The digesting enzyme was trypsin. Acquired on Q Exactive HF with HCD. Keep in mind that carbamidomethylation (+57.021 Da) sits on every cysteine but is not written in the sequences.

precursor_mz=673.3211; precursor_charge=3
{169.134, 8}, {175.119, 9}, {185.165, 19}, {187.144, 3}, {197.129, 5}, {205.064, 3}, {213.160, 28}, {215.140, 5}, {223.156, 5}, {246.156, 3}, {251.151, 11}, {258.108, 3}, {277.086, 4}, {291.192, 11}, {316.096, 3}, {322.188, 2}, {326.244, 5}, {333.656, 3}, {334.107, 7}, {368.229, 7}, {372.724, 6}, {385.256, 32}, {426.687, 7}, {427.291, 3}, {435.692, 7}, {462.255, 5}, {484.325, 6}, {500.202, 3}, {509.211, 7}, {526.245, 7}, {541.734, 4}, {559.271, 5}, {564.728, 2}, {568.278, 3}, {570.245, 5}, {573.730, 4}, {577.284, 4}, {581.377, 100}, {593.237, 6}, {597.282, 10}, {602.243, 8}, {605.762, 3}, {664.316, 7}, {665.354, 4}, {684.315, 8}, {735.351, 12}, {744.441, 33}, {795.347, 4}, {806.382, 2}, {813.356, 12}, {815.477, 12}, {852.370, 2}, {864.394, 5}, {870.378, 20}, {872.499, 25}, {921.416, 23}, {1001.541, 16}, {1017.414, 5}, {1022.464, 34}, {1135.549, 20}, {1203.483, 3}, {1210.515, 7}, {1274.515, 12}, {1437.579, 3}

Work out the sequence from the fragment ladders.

The neutral mass is 2016.941 Da for the 3+ precursor at m/z 673.3211.

y series, C-terminal residue first, counted from water plus a proton (19.018):
y1 175.119: +156.101 = R
y3 385.256: +210.137 = a gap consistent with L/I + P
y4 484.325: +99.069 = V
y5 581.377: +97.052 = P
y6 744.441: +163.064 = Y
y7 815.477: +71.036 = A
y8 872.499: +57.022 = G
y9 1001.541: +129.042 = E
Interval from the last y ion to the full peptide (MH+): 1016.41 = residues left unassigned

From the N-terminus, the b series, with one proton (1.007) as its origin:
b2 251.151: +250.144 = a gap consistent with H + L/I
b3 322.188: +71.037 = A
b5 526.245: +204.057 = a gap consistent with G + M(+15.99)
b6 597.282: +71.037 = A
b7 684.315: +87.033 = S
b8 813.356: +129.041 = E
b9 870.378: +57.022 = G
b10 1017.414: +147.036 = M(+15.99)
b ion 1203.483: +186.069 = a gap consistent with W, or A + D, or E + G
b ion 1274.515: +71.032 = A
b ion 1437.579: +163.064 = Y

From these steps alone: {250.144}A{204.057}ASEGM[Oxidation]EGAYPV{210.137}R.

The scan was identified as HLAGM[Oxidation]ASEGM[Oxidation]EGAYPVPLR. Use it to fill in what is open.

HL weighs 250.143, for the gap of 250.144.
GM[Oxidation] weighs 204.057, for the gap of 204.057.
PL weighs 210.137, for the gap of 210.137.
Calculated mass 2016.940 Da; observed 2016.941 Da.

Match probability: 0.99
Peak identities: 175.12 y(1)+, 385.26 y(3)+, 484.33 y(4)+, 581.38 y(5)+, 291.19 y(5)++, 744.44 y(6)+, 372.72 y(6)++, 815.48 y(7)+, 872.50 y(8)+, 1001.54 y(9)+, 251.15 b(2)+, 322.19 b(3)+, 526.25 b(5)+, 597.28 b(6)+, 684.32 b(7)+, 813.36 b(8)+, 870.38 b(9)+, 435.69 b(9)++, 1017.41 b(10)+, 509.21 b(10)++, 573.73 b(11)++, 1203.48 b(12)+, 602.24 b(12)++, 1274.52 b(13)+, 1437.58 b(14)+, 368.23 y(3)-NH3+, 333.66 b(7)-H2O++, 795.35 b(8)-H2O+, 806.38 b(9)-CH4SO+, 852.37 b(9)-H2O+, 426.69 b(9)-H2O++, 500.20 b(10)-H2O++, 564.73 b(11)-H2O++, 593.24 b(12)-H2O++, 1210.52 b(13)-CH4SO+, 223.16 a(2)+, 169.13 PV-CO internal, 197.13 PV internal, 205.06 GM[Oxidation] internal, 258.11 EGA internal, 277.09 M[Oxidation]E internal, 316.10 EGM[Oxidation]-H2O internal, 334.11 EGM[Oxidation] internal